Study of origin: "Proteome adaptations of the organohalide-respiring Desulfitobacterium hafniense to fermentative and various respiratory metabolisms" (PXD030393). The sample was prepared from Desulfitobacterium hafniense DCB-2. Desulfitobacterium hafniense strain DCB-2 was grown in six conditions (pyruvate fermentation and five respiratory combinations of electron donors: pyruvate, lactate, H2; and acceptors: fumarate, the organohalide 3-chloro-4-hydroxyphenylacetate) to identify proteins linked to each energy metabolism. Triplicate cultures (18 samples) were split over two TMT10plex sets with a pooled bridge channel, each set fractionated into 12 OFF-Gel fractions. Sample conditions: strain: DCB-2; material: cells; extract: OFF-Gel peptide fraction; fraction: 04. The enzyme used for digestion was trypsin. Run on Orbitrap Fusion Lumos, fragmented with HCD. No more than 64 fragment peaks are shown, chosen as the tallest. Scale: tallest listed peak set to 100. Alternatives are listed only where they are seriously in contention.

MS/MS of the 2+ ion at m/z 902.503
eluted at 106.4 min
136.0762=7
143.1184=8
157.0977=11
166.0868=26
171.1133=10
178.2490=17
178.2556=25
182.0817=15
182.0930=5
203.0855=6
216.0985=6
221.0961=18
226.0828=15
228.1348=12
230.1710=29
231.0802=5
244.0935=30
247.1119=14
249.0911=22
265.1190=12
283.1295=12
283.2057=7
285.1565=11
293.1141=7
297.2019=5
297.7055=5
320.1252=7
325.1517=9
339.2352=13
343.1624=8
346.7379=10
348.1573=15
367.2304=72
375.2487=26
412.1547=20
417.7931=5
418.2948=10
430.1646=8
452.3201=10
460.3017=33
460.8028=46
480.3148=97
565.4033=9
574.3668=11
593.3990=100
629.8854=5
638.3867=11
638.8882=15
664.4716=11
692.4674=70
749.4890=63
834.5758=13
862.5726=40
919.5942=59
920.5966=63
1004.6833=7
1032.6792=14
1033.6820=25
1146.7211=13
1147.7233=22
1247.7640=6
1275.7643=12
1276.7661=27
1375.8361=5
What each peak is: 593.40 = b3 | 480.31 = b2 | 367.23 = b1 | 692.47 = b4 | 749.49 = b5 | 920.60 = b7 isotope | 919.59 = b7 | 862.57 = b6 | 460.30 = b7++ | 244.09 = internal NE | 230.17 = intact tag | 249.09 = internal M(+15.99)T | 412.15 = y3-H2O | 221.10 = internal M(+15.99)T-CO | 182.08 = y1 | 638.89 = b10++ isotope | 226.08 = internal NE-H2O | 348.16 = internal VM(+15.99)T | 247.11 = internal VM(+15.99) | 1032.68 = b8 | 339.24 = a1 | 1146.72 = b9 | 834.58 = a6 | 283.13 = y2 | 265.12 = y2-H2O | 1275.76 = b10 | 228.13 = internal LN | 285.16 = internal GLN | 157.10 = internal VG | 638.39 = b10++ | 664.47 = a4 | 452.32 = a2 | 171.11 = internal GL | 565.40 = a3 | 325.15 = internal NEV-H2O | 430.16 = y3 | 343.16 = internal NEV | 143.12 = internal GL-CO | 1004.68 = a8 | 136.08 = Imm-Y | 216.10 = internal NE-CO | 1247.76 = a10 | 231.08 = internal M(+15.99)T-H2O
Peptide candidates: {"(+229.16)-HLLVGLGLNEVM(+15.99)TY": "99%"}
Chemical formula: C79[13C]4H135N18[15N]O23S | Monoisotopic mass: 1802.9803 Da | Bonds covered: 13 of 13 | Protein match: Phenylalanine--tRNA ligase beta subunit (pheT, B8G0L9) | Taxon: Desulfitobacterium hafniense | Measured neutral mass: 1802.991 Da | Peptide ends: one end was not made by the enzyme | Residues the ladder does not order: none